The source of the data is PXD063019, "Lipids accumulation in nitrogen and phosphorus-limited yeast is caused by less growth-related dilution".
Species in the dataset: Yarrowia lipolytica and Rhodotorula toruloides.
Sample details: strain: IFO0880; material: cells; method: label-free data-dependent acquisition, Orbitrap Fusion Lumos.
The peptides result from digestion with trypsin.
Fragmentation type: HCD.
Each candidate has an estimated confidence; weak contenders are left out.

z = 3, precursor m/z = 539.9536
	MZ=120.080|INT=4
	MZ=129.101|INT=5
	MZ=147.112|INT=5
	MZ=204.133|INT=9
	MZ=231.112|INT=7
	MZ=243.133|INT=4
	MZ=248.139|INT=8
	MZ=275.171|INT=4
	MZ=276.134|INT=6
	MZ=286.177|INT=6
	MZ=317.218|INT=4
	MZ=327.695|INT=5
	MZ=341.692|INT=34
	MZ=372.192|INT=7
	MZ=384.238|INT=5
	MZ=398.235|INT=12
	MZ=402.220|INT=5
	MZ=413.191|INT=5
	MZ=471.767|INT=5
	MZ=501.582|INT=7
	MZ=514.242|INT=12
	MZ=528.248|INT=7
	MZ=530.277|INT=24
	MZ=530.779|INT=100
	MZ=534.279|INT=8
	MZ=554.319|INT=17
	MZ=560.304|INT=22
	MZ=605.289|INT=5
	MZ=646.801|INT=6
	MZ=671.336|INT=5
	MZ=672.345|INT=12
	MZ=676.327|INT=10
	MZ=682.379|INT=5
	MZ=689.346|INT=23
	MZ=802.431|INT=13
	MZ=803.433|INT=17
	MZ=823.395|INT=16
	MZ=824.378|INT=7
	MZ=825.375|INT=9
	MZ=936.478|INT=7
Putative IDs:
  RLFHQLFATNDQK, firm, 99%
Chemical formula: C73H112N22O20
Share of listed intensity explained: 33%
Neutral mass: 1616.839 Da
Marked peaks: 341.692 (b5++); 554.319 (b4); 823.395 (y7); 398.235 (b6++); 672.345 (b11++); 676.327 (y6); 534.279 (parent-NH3+++); 936.478 (y8); 682.379 (b5); 605.289 (y5); 471.767 (b7++); 413.191 (int(FHQ)); 129.101 (y1-H2O); 147.112 (y1); 120.080 (immonium F); 275.171 (y2)